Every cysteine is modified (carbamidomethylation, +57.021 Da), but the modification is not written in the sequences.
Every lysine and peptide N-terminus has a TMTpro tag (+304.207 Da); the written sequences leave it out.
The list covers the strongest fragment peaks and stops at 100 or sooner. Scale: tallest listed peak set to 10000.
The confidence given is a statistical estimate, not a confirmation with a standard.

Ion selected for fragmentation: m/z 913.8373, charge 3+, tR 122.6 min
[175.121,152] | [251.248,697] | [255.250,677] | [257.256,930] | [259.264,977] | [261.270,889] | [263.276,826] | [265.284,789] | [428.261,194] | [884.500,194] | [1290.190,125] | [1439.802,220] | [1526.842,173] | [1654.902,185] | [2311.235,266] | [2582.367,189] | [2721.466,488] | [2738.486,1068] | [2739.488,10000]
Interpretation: KACADATLSQITTNIDPVGR
Confidence in the match: highly likely, 90%
PTMs: only the fixed ones; Formula: C104[13C]14H201N29[15N]4O38S; Intensity explained: 58%; Cleavages seen: 6 of 19; From protein: Guanine nucleotide binding protein (G protein), beta 1 (Gnb1, G3I1X8); Species: Cricetulus griseus; Measured neutral mass: 2738.490 Da; Residues the ladder does not order: K1-L8, T12-D16, P17-G19
Annotation: 175.121 y1+ | 428.261 y4+ | 884.500 b11++ | 1439.802 b8+ | 1526.842 b9+ | 1654.902 b10+ | 2739.488 prec+

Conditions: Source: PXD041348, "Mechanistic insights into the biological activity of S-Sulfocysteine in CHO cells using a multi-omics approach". The analysed material came from Cricetulus griseus. Experimental condition: run type: fraction series; strain: CHO-K1 GS; material: cells; extract: tryptic peptides, high pH reversed-phase fraction; fraction: fraction 3. The protease here was trypsin. Instrument = timsTOF Pro.